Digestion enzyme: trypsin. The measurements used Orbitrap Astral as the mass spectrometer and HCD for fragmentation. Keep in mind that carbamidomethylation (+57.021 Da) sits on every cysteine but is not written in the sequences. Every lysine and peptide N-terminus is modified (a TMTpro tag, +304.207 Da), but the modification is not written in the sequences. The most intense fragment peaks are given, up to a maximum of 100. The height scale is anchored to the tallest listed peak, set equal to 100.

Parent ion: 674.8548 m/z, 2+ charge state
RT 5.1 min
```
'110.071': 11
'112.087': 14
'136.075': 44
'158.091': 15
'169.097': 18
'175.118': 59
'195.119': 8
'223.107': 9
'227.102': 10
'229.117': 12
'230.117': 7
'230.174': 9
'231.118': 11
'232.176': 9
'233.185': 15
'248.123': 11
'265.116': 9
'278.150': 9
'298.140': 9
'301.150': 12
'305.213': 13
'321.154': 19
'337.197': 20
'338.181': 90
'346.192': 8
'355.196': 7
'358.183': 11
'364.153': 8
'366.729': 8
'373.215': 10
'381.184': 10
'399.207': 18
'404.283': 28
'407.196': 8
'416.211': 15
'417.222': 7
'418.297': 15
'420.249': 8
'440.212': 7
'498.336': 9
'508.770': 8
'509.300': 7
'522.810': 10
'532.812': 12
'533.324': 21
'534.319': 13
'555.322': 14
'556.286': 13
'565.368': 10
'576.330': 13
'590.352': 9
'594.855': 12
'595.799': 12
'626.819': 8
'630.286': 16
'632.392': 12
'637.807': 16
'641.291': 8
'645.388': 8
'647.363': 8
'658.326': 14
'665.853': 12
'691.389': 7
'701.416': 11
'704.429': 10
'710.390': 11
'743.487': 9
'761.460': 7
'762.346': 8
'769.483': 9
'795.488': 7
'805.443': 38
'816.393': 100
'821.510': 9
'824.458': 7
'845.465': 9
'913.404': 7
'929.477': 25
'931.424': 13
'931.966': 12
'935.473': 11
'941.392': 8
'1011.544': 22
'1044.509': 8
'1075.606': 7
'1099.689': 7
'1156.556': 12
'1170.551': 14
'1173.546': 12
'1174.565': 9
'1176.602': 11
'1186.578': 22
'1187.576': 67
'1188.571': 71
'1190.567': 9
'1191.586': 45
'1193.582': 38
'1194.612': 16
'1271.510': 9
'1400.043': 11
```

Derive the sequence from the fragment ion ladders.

The 2+ precursor at m/z 674.8548 corresponds to a neutral mass of 1347.695 Da.

y ladder, starting at 19.018 for water plus a proton, read from the C-terminus:
y1 175.118: +156.100 = R
y2 338.181: +163.063 = Y
y4 630.286: +292.105 = a gap that may be E + Y (this step gives no order)
y6 816.393: +186.107 = a gap that may be S + V (this step gives no order)
Subtract the last y ion from the whole peptide (MH+): 532.31 = a gap that may be D + L/I, or E + V, or M + P, or N + N, after taking off the terminal +304.21 (this step gives no order)

b ladder from the N-terminus, baseline proton = 1.007:
b1 418.297: +417.290 = L/I with the terminal +304.21
b2 533.324: +115.027 = D
b3 632.392: +99.068 = V

The complement of y 630.286 lies 87.03 from b 632.392: S

Result: LDVS<gap 292.105>YR, incomplete where a mass is shown. Each L may be isoleucine.

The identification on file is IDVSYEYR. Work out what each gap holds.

- YE: calculated 292.106, observed 292.105
The peptide's calculated mass is 1347.700 Da.

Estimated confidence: 0.98
Identified fragments:
imm. R-NH3	112.087
imm. Y	136.075
y1-NH3	158.091
y1	175.118
tag ion	305.213
y2-NH3	321.154
y2	338.181
b1	418.297
b2	533.324
y4	630.286
b3	632.392
prec-H2O++	665.853
b4-H2O	701.416
y6	816.393
y7-H2O	913.404